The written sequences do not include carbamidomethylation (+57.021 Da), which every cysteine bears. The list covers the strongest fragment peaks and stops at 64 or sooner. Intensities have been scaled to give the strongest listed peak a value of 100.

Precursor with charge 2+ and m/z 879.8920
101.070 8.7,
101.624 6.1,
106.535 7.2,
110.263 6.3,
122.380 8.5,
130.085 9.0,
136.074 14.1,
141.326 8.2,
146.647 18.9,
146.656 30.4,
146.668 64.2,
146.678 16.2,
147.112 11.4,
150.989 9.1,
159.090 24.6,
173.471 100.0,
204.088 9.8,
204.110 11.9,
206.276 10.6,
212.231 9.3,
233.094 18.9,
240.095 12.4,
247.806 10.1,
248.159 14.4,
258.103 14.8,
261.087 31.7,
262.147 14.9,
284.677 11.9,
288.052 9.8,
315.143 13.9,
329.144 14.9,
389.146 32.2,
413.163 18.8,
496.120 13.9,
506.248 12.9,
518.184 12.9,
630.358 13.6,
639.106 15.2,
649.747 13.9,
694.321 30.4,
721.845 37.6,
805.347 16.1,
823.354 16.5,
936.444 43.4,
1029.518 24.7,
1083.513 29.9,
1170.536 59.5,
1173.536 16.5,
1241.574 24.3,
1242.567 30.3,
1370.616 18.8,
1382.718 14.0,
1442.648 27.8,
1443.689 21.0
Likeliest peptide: MEQEASFLESTEETK
Estimated confidence: firm
PTMs: none | Calculated mass: 1757.7666 Da | Precursor mass error: +1.6 ppm | Cleavages seen: 11 of 14 | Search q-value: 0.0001 | Neutral mass: 1757.769 Da
Fragment annotation:
101.070 8.7 immonium Q,
101.624 6.1 unknown,
106.535 7.2 unknown,
110.263 6.3 unknown,
122.380 8.5 unknown,
130.085 9.0 y1-NH3,
136.074 14.1 unknown,
141.326 8.2 unknown,
146.647 18.9 unknown,
146.656 30.4 unknown,
146.668 64.2 unknown,
146.678 16.2 unknown,
147.112 11.4 y1,
150.989 9.1 unknown,
159.090 24.6 unknown,
173.471 100.0 unknown,
204.088 9.8 unknown,
204.110 11.9 unknown,
206.276 10.6 unknown,
212.231 9.3 unknown,
233.094 18.9 a2,
240.095 12.4 unknown,
247.806 10.1 unknown,
248.159 14.4 y2,
258.103 14.8 unknown,
261.087 31.7 b2,
262.147 14.9 unknown,
284.677 11.9 unknown,
288.052 9.8 unknown,
315.143 13.9 unknown,
329.144 14.9 int(QEA),
389.146 32.2 b3,
413.163 18.8 unknown,
496.120 13.9 unknown,
506.248 12.9 y4,
518.184 12.9 b4,
630.358 13.6 unknown,
639.106 15.2 unknown,
649.747 13.9 unknown,
694.321 30.4 y6,
721.845 37.6 unknown,
805.347 16.1 y7-H2O,
823.354 16.5 y7,
936.444 43.4 y8,
1029.518 24.7 unknown,
1083.513 29.9 y9,
1170.536 59.5 y10,
1173.536 16.5 unknown,
1241.574 24.3 y11,
1242.567 30.3 y11 iso1,
1370.616 18.8 y12,
1382.718 14.0 unknown,
1442.648 27.8 unknown,
1443.689 21.0 unknown

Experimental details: Sampled organism(s): Labeo rohita. The sample: material: intestine tissue; treatment: vehicle (PBS injection); time: 48 hours post infection. Protease: trypsin. Instrument: Orbitrap Fusion (fragmentation by HCD).